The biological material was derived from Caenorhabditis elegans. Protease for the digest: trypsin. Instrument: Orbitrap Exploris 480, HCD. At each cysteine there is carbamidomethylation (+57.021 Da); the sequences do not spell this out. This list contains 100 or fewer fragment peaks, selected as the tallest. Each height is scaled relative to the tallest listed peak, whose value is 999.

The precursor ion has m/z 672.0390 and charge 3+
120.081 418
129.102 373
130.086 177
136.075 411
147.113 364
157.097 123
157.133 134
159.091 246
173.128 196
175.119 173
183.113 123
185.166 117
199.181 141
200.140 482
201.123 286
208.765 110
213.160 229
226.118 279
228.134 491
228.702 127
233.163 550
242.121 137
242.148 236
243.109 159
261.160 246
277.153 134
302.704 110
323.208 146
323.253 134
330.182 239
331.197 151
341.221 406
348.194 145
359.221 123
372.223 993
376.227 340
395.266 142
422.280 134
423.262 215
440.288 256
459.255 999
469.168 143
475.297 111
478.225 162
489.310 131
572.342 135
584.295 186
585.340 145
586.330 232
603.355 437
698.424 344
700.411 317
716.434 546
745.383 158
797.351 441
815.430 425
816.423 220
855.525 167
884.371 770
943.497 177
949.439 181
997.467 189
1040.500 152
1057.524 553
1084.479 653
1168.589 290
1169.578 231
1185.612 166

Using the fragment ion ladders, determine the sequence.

Neutral mass 2013.095 Da (precursor m/z 672.0390, 3+).

Start at 19.018 (water plus a proton) and follow the y series from the C-terminus:
y1 147.113: +128.095 = K
y3 372.223: +225.110 = perhaps P + Q (order unknown)
y4 459.255: +87.032 = S
y5 572.342: +113.087 = L/I
y6 700.411: +128.069 = Q
y7 815.430: +115.019 = D
y8 943.497: +128.067 = Q
y9 1057.524: +114.027 = N
From the last y ion up to MH+: 956.58 = an unread stretch

b series, reading in from the N-terminus, initial value a proton (1.007):
b2 228.134: +227.127 = perhaps A + R, or L/I + N, or Q + V (order unknown)
b3 341.221: +113.087 = L/I
b4 440.288: +99.067 = V
b5 603.355: +163.067 = Y
b6 716.434: +113.079 = L/I

Across the two ladders, b 716.434 to the complement of y 1057.524: 241.15 = perhaps L/I + Q (order unknown)

So far the sequence reads [227.127]LVYL[241.15]NQDQLS[225.110]K, with masses in place of the unread parts. L = Leu or Ile.

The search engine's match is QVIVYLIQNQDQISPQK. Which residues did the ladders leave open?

The gap of 227.127 is QV, calculated 227.127.
The gap of 241.15 is IQ, calculated 241.143.
The gap of 225.110 is PQ, calculated 225.111.
Calculated mass 2013.089 Da; observed 2013.095 Da.

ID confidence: 0.99
Annotated peaks: 147.11 -> y1 | 372.22 -> y3 | 459.26 -> y4 | 572.34 -> y5 | 700.41 -> y6 | 815.43 -> y7 | 943.50 -> y8 | 1057.52 -> y9 | 228.13 -> b2 | 341.22 -> b3 | 440.29 -> b4 | 603.36 -> b5 | 716.43 -> b6 | 129.10 -> y1-H2O | 130.09 -> y1-NH3 | 1040.50 -> y9-NH3 | 584.30 -> y10-H2O^2+ | 323.21 -> b3-H2O | 422.28 -> b4-H2O | 423.26 -> b4-NH3 | 585.34 -> b5-H2O | 586.33 -> b5-NH3 | 698.42 -> b6-H2O | 200.14 -> a2 | 173.13 -> internal IS-CO | 183.11 -> internal IS-H2O | 185.17 -> internal VI-CO | 201.12 -> internal IS | 213.16 -> internal VI | 226.12 -> internal PQ | 243.11 -> internal QN | 277.15 -> internal YL | 376.23 -> internal IVY | 489.31 -> internal IVYL | 136.08 -> immonium Y